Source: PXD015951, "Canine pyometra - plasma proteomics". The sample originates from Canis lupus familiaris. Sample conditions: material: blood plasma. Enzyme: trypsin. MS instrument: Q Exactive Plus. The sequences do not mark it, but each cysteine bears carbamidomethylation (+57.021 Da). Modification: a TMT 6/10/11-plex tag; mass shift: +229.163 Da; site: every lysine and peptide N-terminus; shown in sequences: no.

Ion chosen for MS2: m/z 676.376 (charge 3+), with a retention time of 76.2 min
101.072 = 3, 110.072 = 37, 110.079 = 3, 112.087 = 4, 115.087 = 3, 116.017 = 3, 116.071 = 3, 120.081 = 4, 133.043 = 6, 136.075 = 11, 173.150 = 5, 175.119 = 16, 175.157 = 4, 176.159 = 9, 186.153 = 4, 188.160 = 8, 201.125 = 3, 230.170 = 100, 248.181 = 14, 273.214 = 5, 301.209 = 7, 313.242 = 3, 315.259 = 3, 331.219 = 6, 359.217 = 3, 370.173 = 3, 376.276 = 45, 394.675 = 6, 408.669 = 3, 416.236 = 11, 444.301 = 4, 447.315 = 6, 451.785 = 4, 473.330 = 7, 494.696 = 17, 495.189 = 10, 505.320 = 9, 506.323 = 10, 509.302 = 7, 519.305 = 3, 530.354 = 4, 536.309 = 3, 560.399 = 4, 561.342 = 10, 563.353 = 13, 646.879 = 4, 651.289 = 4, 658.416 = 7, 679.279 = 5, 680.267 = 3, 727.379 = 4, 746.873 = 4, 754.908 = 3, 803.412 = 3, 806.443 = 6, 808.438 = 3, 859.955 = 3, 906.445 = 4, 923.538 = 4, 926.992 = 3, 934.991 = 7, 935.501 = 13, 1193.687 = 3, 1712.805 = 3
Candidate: ADFVEDKEVCK
Assignment confidence: 98%
Calculated monoisotopic mass: 2026.1014 Da
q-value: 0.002
Protein: Albumin (ALB, P49822)
Location: 331-341
Precursor neutral mass: 2026.106 Da
Specificity: one end was not made by the enzyme
Fragment annotation: y1 +K at 376.276, y2 +C at 536.309, y5++ +KEV at 561.342, y9++ at 806.443, b1 +A at 301.209, b2 +D at 416.236, b6 at 906.445, a1 at 273.214, Imm-F at 120.081, Imm-C(cam) at 133.043, whole tag at 230.170